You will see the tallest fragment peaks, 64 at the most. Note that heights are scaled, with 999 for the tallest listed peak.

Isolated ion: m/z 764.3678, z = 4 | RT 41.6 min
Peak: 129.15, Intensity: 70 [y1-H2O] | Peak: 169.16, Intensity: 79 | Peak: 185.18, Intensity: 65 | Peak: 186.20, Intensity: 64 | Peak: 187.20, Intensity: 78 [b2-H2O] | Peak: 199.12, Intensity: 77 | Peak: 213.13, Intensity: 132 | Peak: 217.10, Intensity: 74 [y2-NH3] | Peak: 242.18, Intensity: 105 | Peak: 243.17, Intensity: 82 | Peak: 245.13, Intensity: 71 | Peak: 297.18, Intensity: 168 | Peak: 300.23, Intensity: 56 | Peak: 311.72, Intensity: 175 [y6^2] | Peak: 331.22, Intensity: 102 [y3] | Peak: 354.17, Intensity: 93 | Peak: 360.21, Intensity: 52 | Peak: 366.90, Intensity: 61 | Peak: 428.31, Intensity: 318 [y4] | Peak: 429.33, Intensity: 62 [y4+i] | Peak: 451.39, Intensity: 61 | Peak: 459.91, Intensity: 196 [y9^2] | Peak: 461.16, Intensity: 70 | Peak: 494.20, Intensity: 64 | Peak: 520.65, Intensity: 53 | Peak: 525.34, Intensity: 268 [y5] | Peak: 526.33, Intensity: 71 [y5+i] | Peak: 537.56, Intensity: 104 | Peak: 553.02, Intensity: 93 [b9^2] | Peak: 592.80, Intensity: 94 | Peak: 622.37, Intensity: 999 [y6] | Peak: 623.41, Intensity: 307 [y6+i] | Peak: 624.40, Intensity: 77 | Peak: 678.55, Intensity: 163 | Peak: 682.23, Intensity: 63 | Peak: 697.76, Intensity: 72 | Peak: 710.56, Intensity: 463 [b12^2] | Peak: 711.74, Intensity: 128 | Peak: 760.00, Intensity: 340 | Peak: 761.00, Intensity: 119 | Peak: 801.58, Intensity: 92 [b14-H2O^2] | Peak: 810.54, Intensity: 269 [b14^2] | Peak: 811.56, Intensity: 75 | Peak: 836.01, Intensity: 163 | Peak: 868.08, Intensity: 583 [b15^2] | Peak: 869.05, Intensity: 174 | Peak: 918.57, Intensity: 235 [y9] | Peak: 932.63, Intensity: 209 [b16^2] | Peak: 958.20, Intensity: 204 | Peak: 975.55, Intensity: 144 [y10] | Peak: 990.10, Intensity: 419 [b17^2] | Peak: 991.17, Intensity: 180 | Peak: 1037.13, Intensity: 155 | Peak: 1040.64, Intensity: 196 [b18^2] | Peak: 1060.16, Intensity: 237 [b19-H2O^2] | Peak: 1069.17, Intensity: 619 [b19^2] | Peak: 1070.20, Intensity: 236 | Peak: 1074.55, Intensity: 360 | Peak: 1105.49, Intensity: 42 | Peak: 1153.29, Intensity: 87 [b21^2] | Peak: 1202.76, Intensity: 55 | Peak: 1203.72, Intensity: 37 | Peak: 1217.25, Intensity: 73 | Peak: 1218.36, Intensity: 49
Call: M(ox)GRFPVREDLSDVTDEDTGPAQPPPPSK
Est. probability: 99%
Mass error: +0.7 ppm | Explained intensity: 60% | Backbone bonds with an ion: 13 of 27 | From protein: Rab-like protein 6 (Rabl6, Q5U3K5) | Stretches of unproven order: M1-D9, L10-D12, V13-T14, P20-A21, P26-K28

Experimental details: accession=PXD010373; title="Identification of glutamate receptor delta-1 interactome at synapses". The sample originates from Mus musculus. The sample: strain: Swiss; material: brain synaptic membrane fraction; time: postnatal day 15; extract: immunoprecipitation, on-bead tryptic digest. enzyme=trypsin. Note that the data were acquired on Orbitrap Fusion Lumos with HCD fragmentation. Expect fragment mass errors of up to 0.5 m/z.